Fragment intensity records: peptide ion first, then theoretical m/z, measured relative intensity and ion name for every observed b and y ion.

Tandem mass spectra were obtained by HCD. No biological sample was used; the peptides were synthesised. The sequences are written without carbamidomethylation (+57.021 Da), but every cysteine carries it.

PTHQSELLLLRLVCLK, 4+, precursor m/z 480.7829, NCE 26
147.113	10	y1
276.132	12	b5^2+
336.167	7	b3
340.654	13	b6^2+
451.286	27	y7^2+
507.828	81	y8^2+
564.370	100	y9^2+
608.357	31	y15^3+
620.912	73	y10^2+
680.300	10	b6
685.434	15	y11^2+
701.414	13	b12^2+
728.950	48	y12^2+
793.384	10	b7

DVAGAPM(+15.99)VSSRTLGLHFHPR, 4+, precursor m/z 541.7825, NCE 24
215.103	25	b2
272.172	1	y2
286.140	4	b3
343.161	2	b4
347.183	2	y5^2+
414.198	2	b5
432.235	1	y7^2+
536.944	1	b16^3+
556.299	2	y4
584.310	51	y15^3+
607.990	6	y16^3+
626.997	34	y17^3+
650.676	100	y18^3+
693.358	1	y5
704.384	3	y12^2+
753.918	2	y13^2+
827.436	1	y14^2+
863.464	1	y7
875.962	3	y15^2+

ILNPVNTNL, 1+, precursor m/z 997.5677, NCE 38
227.175	100	b2
246.145	22	y2
341.218	78	b3
347.193	4	y3
438.271	20	b4
461.235	4	y4
537.340	5	b5
657.357	9	y6

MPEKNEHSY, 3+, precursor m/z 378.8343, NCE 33
182.081	100	y1
269.113	84	y2
389.180	24	y6^2+
406.172	79	y3
453.701	8	y7^2+
502.228	57	y8^2+
535.215	15	y4
649.258	46	y5
777.353	85	y6
906.395	63	y7

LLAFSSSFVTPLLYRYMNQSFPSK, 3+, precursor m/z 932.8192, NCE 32
147.113	8	y1
227.175	100	b2
234.145	13	y2
298.213	51	b3
331.198	98	y3
445.281	3	b4
478.266	17	y4
532.313	2	b5
565.298	8	y5
693.357	3	y6
710.838	1	y11^2+
807.400	4	y7
872.448	22	y14^2+
922.972	22	y15^2+
972.506	20	y16^2+
1046.040	14	y17^2+
1089.556	18	y18^2+
1101.503	2	y9
1133.072	20	y19^2+
1176.588	31	y20^2+
1250.122	14	y21^2+
1257.604	2	y10
1285.641	16	y22^2+
1420.668	4	y11
1533.752	2	y12
1743.889	13	y14

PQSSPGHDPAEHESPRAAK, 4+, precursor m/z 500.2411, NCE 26
147.113	1	y1
226.119	17	b2
313.151	1	b3
315.190	3	y6^2+
346.162	14	b7^2+
379.711	3	y7^2+
398.207	10	y11^3+
400.183	3	b4
403.675	57	b8^2+
414.183	10	b12^3+
436.549	1	y12^3+
448.241	8	y8^2+
452.201	1	b9^2+
457.197	14	b13^3+
482.236	12	y13^3+
486.208	9	b14^3+
487.720	2	b10^2+
497.235	1	b5
512.762	3	y9^2+
533.594	22	y15^3+
542.341	8	y5
548.281	3	y10^2+
552.241	8	b11^2+
554.257	7	b6
562.605	5	y16^3+
591.615	44	y17^3+
594.271	1	b17^3+
596.807	100	y11^2+
617.951	6	b18^3+
620.771	3	b12^2+
634.301	16	y18^3+
654.321	26	y12^2+
685.292	2	b13^2+
722.850	3	y13^2+
751.361	2	y14^2+
758.416	11	y7
799.887	6	y15^2+
806.343	3	b8
843.403	1	y16^2+
895.474	2	y8

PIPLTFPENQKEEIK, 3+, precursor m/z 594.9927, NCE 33
147.113	25	y1
211.144	100	b2
260.197	26	y2
308.197	3	b3
389.239	5	y3
444.743	5	y7^2+
518.282	10	y4
557.791	88	y9^2+
631.325	30	y10^2+
646.377	10	y5
681.849	39	y11^2+
738.391	21	y12^2+
774.436	4	y6
786.917	66	y13^2+
843.459	5	y14^2+
888.479	13	y7
1017.521	5	y8
1114.574	76	y9
1261.642	14	y10
1362.690	15	y11

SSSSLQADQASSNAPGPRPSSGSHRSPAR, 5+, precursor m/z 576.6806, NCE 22
175.071	7	b2
349.135	2	b4
462.219	5	b5
477.747	1	y9^2+
515.938	25	y15^3+
539.617	5	y16^3+
577.631	32	y17^3+
590.278	7	b6
606.642	35	y18^3+
635.653	100	y19^3+
659.332	54	y20^3+
661.315	4	b7
702.018	15	y21^3+
740.360	6	y22^3+
764.039	6	y23^3+
776.342	4	b8
806.725	1	y24^3+
904.401	6	b9
975.438	1	b10

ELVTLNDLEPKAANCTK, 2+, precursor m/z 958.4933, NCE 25
147.113	5	y1
243.134	21	b2
248.160	6	y2
342.202	7	b3
408.191	6	y3
443.250	14	b4
522.234	10	y4
556.334	8	b5
593.271	14	y5
664.308	16	y6
670.377	4	b6
680.830	8	y12^2+
737.372	9	y13^2+
785.404	16	b7
787.896	61	y14^2+
792.403	3	y7
837.430	28	y15^2+
889.456	100	y8
893.972	7	y16^2+
898.488	7	b8
1018.499	27	y9
1027.531	19	b9
1124.583	3	b10
1131.583	25	y10
1246.610	21	y11
1323.715	8	b12
1360.653	48	y12
1394.753	5	b13
1473.737	15	y13
1574.784	18	y14

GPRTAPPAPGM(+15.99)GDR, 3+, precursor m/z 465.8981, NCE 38
155.081	11	b2
175.119	24	y1
242.137	2	b5^2+
290.664	100	b6^2+
311.183	3	b3
324.642	32	y6^2+
339.190	29	b7^2+
347.167	10	y3
374.709	3	b8^2+
412.230	2	b4
483.267	42	b5
494.203	7	y4
551.224	29	y5
580.320	25	b6
648.277	43	y6
677.373	2	b7
719.314	2	y7
748.410	31	b8
816.367	5	y8

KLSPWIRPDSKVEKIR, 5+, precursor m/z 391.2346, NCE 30
175.119	32	y1
208.653	2	y3^2+
242.186	11	b2
273.174	3	y4^2+
287.184	38	y7^3+
288.203	19	y2
306.679	1	b5^2+
322.708	18	y5^2+
329.218	14	b3
357.877	3	y9^3+
386.756	7	y6^2+
409.910	13	y10^3+
416.298	22	y3
426.271	7	b4
430.272	35	y7^2+
441.271	2	b7^2+
447.605	100	y11^3+
487.785	2	y8^2+
509.632	37	y12^3+
536.311	20	y9^2+
541.982	17	y13^3+
545.341	45	y4
547.311	10	b9^2+
612.350	3	b5
614.362	3	y10^2+
644.409	29	y5
670.904	8	y11^2+
763.944	7	y12^2+
859.536	1	y7

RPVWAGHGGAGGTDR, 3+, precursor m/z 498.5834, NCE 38
175.119	44	y1
254.161	3	b2
290.146	1	y2
305.677	2	b5^2+
353.230	8	b3
391.194	1	y3
402.717	12	b7^2+
414.191	15	y9^2+
431.228	12	b8^2+
442.702	2	y10^2+
448.215	4	y4
459.738	16	b9^2+
478.221	3	y11^2+
495.257	2	b10^2+
505.237	22	y5
523.768	4	b11^2+
539.309	10	b4
552.278	2	b12^2+
571.260	4	y12^2+
576.274	12	y6
610.346	12	b5
633.295	33	y7
660.316	4	b14^2+
667.367	100	b6
690.317	100	y8
804.426	3	b7
827.375	4	y9
884.397	6	y10
955.434	3	y11
1141.513	1	y12